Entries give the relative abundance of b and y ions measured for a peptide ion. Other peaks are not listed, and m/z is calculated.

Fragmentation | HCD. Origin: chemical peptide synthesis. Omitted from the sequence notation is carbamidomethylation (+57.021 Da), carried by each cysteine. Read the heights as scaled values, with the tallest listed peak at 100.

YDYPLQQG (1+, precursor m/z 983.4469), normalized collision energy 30
'204.098': 8 (y2)
'279.098': 30 (b2)
'332.156': 30 (y3)
'442.161': 25 (b3)
'445.241': 8 (y4)
'539.214': 29 (b4)
'542.293': 100 (y5)
'652.298': 19 (b5)
'705.357': 28 (y6)
'780.356': 12 (b6)

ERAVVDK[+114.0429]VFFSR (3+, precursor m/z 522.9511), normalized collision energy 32
'175.119': 4 (y1)
'262.151': 8 (y2)
'278.648': 1 (y4 2+)
'286.151': 2 (b2)
'357.188': 2 (b3)
'409.219': 25 (y3)
'449.251': 4 (y6 2+)
'456.257': 14 (b4)
'456.749': 6 (b7 2+)
'506.283': 2 (b8 2+)
'555.325': 20 (b5)
'556.288': 100 (y4)
'655.356': 37 (y5)
'670.352': 28 (b6)
'897.494': 2 (y6)
'912.490': 8 (b7)
'1011.558': 2 (b8)
'1012.521': 4 (y7)

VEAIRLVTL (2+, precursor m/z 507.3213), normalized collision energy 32
'132.102': 11 (y1)
'229.118': 32 (b2)
'233.150': 21 (y2)
'285.174': 2 (b5 2+)
'300.155': 6 (b3)
'341.716': 2 (b6 2+)
'569.341': 4 (b5)
'601.403': 8 (y5)
'682.425': 14 (b6)
'714.487': 13 (y6)
'781.493': 23 (b7)
'785.524': 100 (y7)
'882.541': 7 (b8)
'914.567': 37 (y8)

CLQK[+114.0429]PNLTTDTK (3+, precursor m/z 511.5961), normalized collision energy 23
'147.113': 18 (y1)
'248.160': 83 (y2)
'274.122': 35 (b2)
'322.663': 12 (b4 2+)
'363.187': 4 (y3)
'402.181': 25 (b3)
'428.211': 17 (b6 2+)
'445.235': 56 (y8 2+)
'464.235': 32 (y4)
'484.753': 27 (b7 2+)
'535.277': 17 (b8 2+)
'565.283': 100 (y5)
'566.304': 45 (y9 2+)
'630.333': 65 (y10 2+)
'643.314': 42 (b10 2+)
'644.318': 45 (b4)
'678.367': 39 (y6)
'686.875': 7 (y11 2+)
'792.410': 16 (y7)
'855.414': 5 (b6)
'889.463': 29 (y8)
'968.498': 4 (b7)

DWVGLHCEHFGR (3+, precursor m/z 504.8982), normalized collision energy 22
'302.114': 31 (b2)
'379.209': 1 (y3)
'401.182': 5 (b3)
'403.174': 2 (y6 2+)
'458.203': 2 (b4)
'471.704': 13 (y7 2+)
'528.246': 4 (y8 2+)
'556.756': 82 (y9 2+)
'606.291': 100 (y10 2+)
'805.341': 2 (y6)